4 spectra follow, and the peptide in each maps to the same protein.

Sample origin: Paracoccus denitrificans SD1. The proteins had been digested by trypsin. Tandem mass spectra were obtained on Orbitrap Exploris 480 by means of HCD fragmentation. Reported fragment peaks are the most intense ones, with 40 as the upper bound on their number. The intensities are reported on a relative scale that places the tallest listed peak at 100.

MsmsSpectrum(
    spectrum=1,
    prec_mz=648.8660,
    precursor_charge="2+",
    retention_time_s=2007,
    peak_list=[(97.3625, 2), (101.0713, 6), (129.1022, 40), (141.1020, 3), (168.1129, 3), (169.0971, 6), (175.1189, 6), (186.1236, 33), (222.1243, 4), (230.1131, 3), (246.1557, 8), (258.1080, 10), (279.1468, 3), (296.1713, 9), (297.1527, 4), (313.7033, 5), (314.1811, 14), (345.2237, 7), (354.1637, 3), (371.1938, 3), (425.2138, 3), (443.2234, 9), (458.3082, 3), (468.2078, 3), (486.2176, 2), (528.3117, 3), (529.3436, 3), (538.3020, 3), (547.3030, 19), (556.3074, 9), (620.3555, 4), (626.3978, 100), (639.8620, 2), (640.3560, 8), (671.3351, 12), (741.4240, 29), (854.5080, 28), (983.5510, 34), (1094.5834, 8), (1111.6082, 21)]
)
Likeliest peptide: GKQELDPALVAR
Assignment confidence: firm, 99%
Competing matches: n/a
Marked peaks: imm(Q) 101.0713; b2-18 168.1129; b2-17 169.0971; y1 175.1189; b2 186.1236; int QE-28 230.1131; y2 246.1557; int QE 258.1080; b3-18 296.1713; b3-17 297.1527; y6^2 313.7033; b3 314.1811; y3 345.2237; int QEL 371.1938; b4-18 425.2138; b4 443.2234; y4 458.3082; int QELD 486.2176; a5 528.3117; y5 529.3436; b5-18 538.3020; y10-18^2 547.3030; b5 556.3074; y11^2 620.3555; y6 626.3978; precursor-18^2 639.8620; precursor-17^2 640.3560; b6 671.3351; y7 741.4240; y8 854.5080; y9 983.5510; y10-17 1094.5834; y10 1111.6082

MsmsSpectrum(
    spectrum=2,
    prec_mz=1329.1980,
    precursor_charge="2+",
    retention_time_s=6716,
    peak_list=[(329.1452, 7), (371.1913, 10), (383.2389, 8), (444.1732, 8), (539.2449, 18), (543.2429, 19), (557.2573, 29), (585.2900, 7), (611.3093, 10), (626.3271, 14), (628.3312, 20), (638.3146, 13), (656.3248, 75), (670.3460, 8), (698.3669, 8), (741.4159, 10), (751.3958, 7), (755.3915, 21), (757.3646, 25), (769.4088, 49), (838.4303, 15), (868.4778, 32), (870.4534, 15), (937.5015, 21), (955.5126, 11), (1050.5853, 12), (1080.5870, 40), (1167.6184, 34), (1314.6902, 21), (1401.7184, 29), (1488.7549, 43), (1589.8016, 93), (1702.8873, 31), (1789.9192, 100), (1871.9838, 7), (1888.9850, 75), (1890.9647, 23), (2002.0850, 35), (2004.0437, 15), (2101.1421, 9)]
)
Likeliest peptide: LGAEADVIVSITSSFSPLLMNEHVK
Assignment confidence: firm, 99%
Competing matches: n/a
Marked peaks: int GAEA 329.1452; b4 371.1913; y3 383.2389; b6-18 539.2449; b6 557.2573; y5 626.3271; a7 628.3312; b7-18 638.3146; b7 656.3248; a8 741.4159; b8-18 751.3958; y6 757.3646; b8 769.4088; b9 868.4778; y7 870.4534; b10-18 937.5015; b10 955.5126; b11-18 1050.5853; y9 1080.5870; y10 1167.6184; y11 1314.6902; y12 1401.7184; y13 1488.7549; y14 1589.8016; y15 1702.8873; y16 1789.9192; y17 1888.9850; y18 2002.0850; y19 2101.1421

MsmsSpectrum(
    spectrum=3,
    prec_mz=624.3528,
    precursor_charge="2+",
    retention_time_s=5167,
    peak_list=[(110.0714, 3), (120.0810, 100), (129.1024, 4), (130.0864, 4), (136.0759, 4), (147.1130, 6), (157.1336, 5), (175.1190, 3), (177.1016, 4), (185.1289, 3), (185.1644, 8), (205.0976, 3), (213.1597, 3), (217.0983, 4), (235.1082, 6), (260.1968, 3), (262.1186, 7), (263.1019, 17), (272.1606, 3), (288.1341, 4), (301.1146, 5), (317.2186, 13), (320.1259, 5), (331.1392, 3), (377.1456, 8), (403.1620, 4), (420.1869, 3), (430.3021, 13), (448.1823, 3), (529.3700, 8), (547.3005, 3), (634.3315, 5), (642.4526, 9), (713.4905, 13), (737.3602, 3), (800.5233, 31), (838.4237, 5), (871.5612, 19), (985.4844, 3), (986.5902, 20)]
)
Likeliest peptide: GGFDASALVLGLK
Assignment confidence: firm, 99%
Competing matches: n/a
Marked peaks: imm(F) 120.0810; y1-18 129.1024; y1-17 130.0864; y1 147.1130; int AL-28 157.1336; int GF-28 177.1016; int AL 185.1289; int LV-28 185.1644; int GF 205.0976; int LV 213.1597; int FD-28 235.1082; y2 260.1968; b3 262.1186; int FD 263.1019; int SAL 272.1606; y3 317.2186; int GFD 320.1259; b4 377.1456; a5 420.1869; y4 430.3021; b5 448.1823; y5 529.3700; y6 642.4526; y7 713.4905; y8 800.5233; y9 871.5612; y10 986.5902

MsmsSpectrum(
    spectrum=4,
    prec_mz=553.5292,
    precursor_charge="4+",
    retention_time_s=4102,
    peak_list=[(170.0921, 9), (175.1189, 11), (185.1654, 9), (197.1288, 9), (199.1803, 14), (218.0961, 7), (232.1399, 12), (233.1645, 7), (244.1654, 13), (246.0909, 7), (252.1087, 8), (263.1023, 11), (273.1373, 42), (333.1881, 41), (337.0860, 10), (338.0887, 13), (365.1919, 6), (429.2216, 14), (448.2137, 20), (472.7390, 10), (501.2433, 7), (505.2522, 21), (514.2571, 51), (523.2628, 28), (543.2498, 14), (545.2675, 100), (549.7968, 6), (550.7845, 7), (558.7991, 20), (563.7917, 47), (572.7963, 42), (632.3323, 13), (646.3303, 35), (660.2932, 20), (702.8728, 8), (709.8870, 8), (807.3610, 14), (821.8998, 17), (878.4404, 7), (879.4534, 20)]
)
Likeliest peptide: HNLINHQSTVFLFDPDTGR
Assignment confidence: firm, 99%
Competing matches: n/a
Marked peaks: y1 175.1189; y2 232.1399; b2 252.1087; int FD 263.1023; y5^2 273.1373; y3 333.1881; b3 365.1919; b7^2 429.2216; y4 448.2137; b8^2 472.7390; b9-18^2 514.2571; b9^2 523.2628; y5 545.2675; b10-18^2 563.7917; b10^2 572.7963; b11^2 646.3303; y6 660.2932; b12^2 702.8728; y7 807.3610

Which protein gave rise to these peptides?
Iminosuccinate reductase (bhcD, A1B8Z0).

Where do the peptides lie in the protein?
GGFDASALVLGLK (55-67), HNLINHQSTVFLFDPDTGR (78-96), LGAEADVIVSITSSFSPLLMNEHVK (187-211), GKQELDPALVAR (225-236).

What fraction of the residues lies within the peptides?
69 of 320 residues; coverage 22%.